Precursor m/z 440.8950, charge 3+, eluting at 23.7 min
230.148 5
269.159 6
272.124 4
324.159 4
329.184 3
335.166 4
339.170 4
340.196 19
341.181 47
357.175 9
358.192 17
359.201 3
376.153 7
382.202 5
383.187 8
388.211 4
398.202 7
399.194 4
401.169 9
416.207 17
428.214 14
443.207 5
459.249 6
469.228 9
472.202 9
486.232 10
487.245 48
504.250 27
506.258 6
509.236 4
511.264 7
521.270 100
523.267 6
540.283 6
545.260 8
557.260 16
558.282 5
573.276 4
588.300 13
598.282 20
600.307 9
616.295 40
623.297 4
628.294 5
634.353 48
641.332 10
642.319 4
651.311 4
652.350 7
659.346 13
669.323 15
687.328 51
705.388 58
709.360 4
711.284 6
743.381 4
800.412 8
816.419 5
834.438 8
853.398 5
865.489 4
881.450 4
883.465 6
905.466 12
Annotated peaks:
y2: 230.148
b3-H2O: 269.159
AEA internal: 272.124
b7-H2O²⁺: 335.166
y3-H2O: 340.196
y3-NH3: 341.181
b4-H2O: 398.202
b4-NH3: 399.194
b4: 416.207
b5: 487.245
y4-NH3: 504.250
y4: 521.270
a6: 588.300
b6-H2O: 598.282
b6: 616.295
y5: 634.353
b7-H2O: 669.323
b7: 687.328
y6: 705.388
b8: 800.412
y7-H2O: 816.419
y7: 834.438
y8: 905.466
Sequence: SKAEAEALYQT[Dehydrated]K
Estimated probability: 0.90
Theoretical neutral mass: 1319.6721 Da
Mass error: -6.8 ppm
Bonds covered: 6 of 11
Precursor neutral mass: 1319.663 Da
Order not shown by the fragments: S1-E4, Y9-Q10, T11-K12

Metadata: Source organism: Homo sapiens. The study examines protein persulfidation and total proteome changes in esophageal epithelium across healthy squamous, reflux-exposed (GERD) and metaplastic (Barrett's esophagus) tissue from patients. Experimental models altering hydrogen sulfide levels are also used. Recorded for this sample: material: esophageal biopsy. Protein cleavage by trypsin. The spectra were recorded on timsTOF Pro 2.